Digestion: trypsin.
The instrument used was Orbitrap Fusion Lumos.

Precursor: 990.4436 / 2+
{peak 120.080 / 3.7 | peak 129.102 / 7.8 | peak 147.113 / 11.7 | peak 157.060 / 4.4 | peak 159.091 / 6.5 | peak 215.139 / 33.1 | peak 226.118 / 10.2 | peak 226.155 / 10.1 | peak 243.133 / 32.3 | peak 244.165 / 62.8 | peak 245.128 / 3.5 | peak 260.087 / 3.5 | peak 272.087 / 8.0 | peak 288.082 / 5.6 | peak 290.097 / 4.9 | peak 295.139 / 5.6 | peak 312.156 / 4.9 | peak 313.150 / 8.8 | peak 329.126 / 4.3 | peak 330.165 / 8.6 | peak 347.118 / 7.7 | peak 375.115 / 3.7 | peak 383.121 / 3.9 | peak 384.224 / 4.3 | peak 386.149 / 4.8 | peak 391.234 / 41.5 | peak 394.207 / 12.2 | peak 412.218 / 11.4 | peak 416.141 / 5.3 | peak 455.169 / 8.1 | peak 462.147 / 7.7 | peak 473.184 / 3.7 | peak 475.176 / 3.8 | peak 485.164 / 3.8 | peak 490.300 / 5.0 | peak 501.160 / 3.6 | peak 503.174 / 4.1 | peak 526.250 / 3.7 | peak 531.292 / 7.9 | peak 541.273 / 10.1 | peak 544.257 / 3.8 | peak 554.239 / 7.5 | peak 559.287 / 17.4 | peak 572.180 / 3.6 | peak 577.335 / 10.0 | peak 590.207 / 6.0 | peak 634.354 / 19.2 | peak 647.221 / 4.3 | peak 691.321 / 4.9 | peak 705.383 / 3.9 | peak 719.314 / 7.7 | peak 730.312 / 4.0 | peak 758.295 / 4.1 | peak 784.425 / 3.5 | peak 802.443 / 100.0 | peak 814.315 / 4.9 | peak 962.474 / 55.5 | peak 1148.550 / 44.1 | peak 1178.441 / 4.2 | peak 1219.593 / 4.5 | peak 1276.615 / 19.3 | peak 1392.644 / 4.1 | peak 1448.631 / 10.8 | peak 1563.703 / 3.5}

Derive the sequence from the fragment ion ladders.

Neutral mass 1978.873 Da (precursor m/z 990.4436, 2+).

y fragments, read from the C-terminus, starting with one water and one proton (19.018):
y1 147.113: +128.095 = K
y2 244.165: +97.052 = P
y3 391.234: +147.069 = F
y4 490.300: +99.066 = V
y5 577.335: +87.035 = S
y6 634.354: +57.019 = G
y7 705.383: +71.029 = A
y8 802.443: +97.060 = P
y9 962.474: +160.031 = C(+57.02)
y10 1148.550: +186.076 = W
y11 1219.593: +71.043 = A
y12 1276.615: +57.022 = G
Remainder from the last y ion to MH+: 703.26 = an open gap

b series, read from the N-terminus, beginning at a proton (1.007):
b2 243.133: +242.126 = perhaps E + L/I, or K + N (order unknown)
b3 330.165: +87.032 = S
b? 1178.441: +848.276 = an open gap

From b 330.165, y 1276.615 and the neutral mass: 374.11 = an open gap

Result: [242.126]S[374.11]GAWC[Carbamidomethyl]PAGSVFPK, incomplete where a mass is shown.

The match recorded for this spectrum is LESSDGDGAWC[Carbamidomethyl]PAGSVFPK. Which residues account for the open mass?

LE accounts for the 242.126 gap (calc. 242.127).
SDGD accounts for the 374.11 gap (calc. 374.107).
The peptide's calculated mass is 1978.873 Da.

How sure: 99%
Fragment matches: [(120.080, "Imm-F"), (129.102, "y1-H2O"), (147.113, "y1"), (159.091, "Imm-W"), (215.139, "a2"), (226.118, "int(PAG)"), (226.155, "y2-H2O"), (243.133, "b2"), (244.165, "y2"), (245.128, "int(FP)"), (260.087, "int(SDG)"), (272.087, "int(SSD-H2O)"), (288.082, "int(DGD)"), (290.097, "int(SSD)"), (312.156, "b3-H2O"), (313.150, "int(PAGS)"), (329.126, "int(C[Carbamidomethyl]PA)"), (330.165, "b3"), (347.118, "int(WC[Carbamidomethyl])"), (375.115, "int(SDGD)"), (386.149, "int(C[Carbamidomethyl]PAG)"), (391.234, "y3"), (412.218, "int(PAGSV)"), (475.176, "int(GAWC[Carbamidomethyl])"), (490.300, "y4"), (559.287, "int(PAGSVF)"), (577.335, "y5"), (634.354, "y6"), (705.383, "y7"), (784.425, "y8-H2O"), (802.443, "y8"), (814.315, "b9-H2O"), (962.474, "y9"), (1148.550, "y10"), (1178.441, "b11"), (1219.593, "y11"), (1276.615, "y12")]